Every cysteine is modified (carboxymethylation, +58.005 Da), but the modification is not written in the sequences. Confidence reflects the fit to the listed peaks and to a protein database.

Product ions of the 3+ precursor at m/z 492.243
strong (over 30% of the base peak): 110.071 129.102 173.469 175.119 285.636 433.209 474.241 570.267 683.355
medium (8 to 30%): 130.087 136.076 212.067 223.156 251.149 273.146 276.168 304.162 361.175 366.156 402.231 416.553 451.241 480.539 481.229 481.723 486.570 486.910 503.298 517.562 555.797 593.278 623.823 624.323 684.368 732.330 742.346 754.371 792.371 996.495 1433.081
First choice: NNHLNQAIHEER
Conf.: very high, 99%
Alternative assignments: none in contention
Elemental formula: C60H95N23O21 | Explained intensity: 49% | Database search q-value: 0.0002 | Protein: RalA-binding protein 1 (RALBP1, Q15311) | Species: Homo sapiens | Measured neutral mass: 1473.707 Da | Order not shown by the fragments: none
Peak annotations: y_1 175.119; y_2 304.162; y_3 433.209; y_4 570.267; y_4(2+) 285.636; y_5 683.355; y_6 754.371; y_8 996.495; y_10(2+) 623.823; b_3 366.156; b_5 593.278; b_6(2+) 361.175; b_7 792.371; b_2-NH3 212.067; precursor-NH3(3+) 486.570; HL-CO internal 223.156; HL internal 251.149; immonium H 110.071; y_10(2+) isotope 624.323

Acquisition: Sample source (organism): Homo sapiens. The sample: material: immortalized podocytes, streptavidin pulldown; treatment: BioID bait Rac1; genotype: nucleotide-free mutant. Digested with trypsin. MS instrument: Orbitrap Fusion.